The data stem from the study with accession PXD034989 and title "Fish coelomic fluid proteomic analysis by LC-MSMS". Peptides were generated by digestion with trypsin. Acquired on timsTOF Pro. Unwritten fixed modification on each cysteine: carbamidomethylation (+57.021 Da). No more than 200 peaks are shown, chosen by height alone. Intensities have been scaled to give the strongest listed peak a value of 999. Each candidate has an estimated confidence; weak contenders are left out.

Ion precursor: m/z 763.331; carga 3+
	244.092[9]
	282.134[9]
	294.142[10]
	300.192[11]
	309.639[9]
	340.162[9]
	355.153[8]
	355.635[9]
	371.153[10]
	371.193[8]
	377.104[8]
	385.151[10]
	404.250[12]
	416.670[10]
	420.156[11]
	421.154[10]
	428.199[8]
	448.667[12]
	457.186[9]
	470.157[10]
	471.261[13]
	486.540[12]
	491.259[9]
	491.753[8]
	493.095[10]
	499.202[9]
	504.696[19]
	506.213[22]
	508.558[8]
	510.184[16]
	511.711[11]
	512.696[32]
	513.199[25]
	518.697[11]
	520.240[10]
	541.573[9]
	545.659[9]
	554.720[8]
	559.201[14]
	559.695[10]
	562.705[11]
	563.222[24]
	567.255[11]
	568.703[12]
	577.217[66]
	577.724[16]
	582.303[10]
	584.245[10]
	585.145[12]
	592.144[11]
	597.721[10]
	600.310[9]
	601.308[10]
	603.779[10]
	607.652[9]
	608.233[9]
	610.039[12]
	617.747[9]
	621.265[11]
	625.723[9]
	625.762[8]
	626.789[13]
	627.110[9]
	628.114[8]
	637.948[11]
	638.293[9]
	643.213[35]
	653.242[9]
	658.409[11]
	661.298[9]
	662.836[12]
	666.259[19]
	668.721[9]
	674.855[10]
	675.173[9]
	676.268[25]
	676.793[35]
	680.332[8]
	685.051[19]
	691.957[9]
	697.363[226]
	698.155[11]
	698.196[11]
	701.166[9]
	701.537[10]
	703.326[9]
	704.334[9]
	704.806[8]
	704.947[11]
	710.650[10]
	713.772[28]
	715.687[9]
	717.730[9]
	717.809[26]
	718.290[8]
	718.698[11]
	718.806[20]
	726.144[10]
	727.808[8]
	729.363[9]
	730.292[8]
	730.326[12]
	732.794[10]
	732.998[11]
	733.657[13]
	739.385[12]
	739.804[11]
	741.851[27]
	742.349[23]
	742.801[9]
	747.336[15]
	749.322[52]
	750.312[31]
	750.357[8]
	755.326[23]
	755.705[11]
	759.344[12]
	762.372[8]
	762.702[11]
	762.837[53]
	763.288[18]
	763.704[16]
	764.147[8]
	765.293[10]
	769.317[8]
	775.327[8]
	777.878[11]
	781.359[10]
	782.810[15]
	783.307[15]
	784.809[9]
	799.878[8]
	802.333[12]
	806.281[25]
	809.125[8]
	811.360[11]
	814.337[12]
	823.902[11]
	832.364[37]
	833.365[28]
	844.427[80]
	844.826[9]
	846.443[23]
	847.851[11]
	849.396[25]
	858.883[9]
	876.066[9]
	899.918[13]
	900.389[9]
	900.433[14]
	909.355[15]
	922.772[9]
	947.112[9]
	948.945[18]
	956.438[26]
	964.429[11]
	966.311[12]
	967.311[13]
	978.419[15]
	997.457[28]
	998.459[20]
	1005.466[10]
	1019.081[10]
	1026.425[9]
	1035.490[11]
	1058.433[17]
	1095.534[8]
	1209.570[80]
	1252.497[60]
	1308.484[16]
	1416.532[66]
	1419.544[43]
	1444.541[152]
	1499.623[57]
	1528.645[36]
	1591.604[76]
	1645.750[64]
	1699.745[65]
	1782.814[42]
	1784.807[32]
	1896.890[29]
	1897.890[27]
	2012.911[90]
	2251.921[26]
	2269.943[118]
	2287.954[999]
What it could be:
  CDTEHYCIGGGGHFPEQAPR	90%
Mods: only the fixed ones
Calculated monoisotopic mass: 2286.9535 Da
Explained intensity: 45%
Cleavages seen: 14 of 19
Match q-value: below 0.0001
Protein match: Fibrinogen C-terminal domain-containing protein (A0A674DT99)
Measured neutral mass: 2286.971 Da
Residues whose order the peaks leave open: C1-D2, G12-H13, Q17-R20
Fragment matches:
471.26  y4
559.70  b9-H2O²⁺
568.70  b9²⁺
582.30  y5-H2O
600.31  y5
625.72  b11²⁺
643.21  b5
680.33  y6-NH3
697.36  y6
713.77  b13-H2O²⁺
741.85  y14²⁺
742.35  y14²⁺+i
806.28  b6
844.43  y7
844.83  b15²⁺
909.36  b16²⁺
956.44  y17²⁺
966.31  b7
967.31  b7+i
1095.53  y10
1209.57  y12
1444.54  b13
1591.60  b14
1645.75  y15
1782.81  y16
2012.91  y18
2287.95  precursor